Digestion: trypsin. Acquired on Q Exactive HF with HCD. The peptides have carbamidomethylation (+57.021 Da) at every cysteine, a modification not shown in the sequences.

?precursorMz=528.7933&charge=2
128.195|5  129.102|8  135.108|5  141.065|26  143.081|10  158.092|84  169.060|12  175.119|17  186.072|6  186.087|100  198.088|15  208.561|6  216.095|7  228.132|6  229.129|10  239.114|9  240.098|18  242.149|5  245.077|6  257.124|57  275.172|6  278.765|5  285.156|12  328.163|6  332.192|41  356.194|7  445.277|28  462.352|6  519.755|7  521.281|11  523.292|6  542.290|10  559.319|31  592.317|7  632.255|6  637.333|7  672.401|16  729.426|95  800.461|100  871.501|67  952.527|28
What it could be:
* NAAAGLNLGGAK [confident, 99%]
Formula: C44H77N15O15 | Precursor error: -0.3 ppm | Explained intensity: 81% | Cleavages seen: 8 of 11 | Neutral mass: 1055.572 Da | Residues the ladder does not order: N1-A2, G10-K12
Ions assigned:
- 275.172: y(3)
- 332.192: y(4)
- 445.277: y(5)
- 559.319: y(6)
- 672.401: y(7)
- 729.426: y(8)
- 800.461: y(9)
- 871.501: y(10)
- 186.087: b(2)
- 257.124: b(3)
- 328.163: b(4)
- 129.102: y(1)-H2O
- 542.290: y(6)-NH3
- 169.060: b(2)-NH3
- 239.114: b(3)-H2O
- 240.098: b(3)-NH3
- 158.092: a(2)
- 229.129: a(3)
- 143.081: internal AA
- 228.132: internal LN
- 242.149: internal AGL
- 285.156: internal GLN
- 356.194: internal AGLN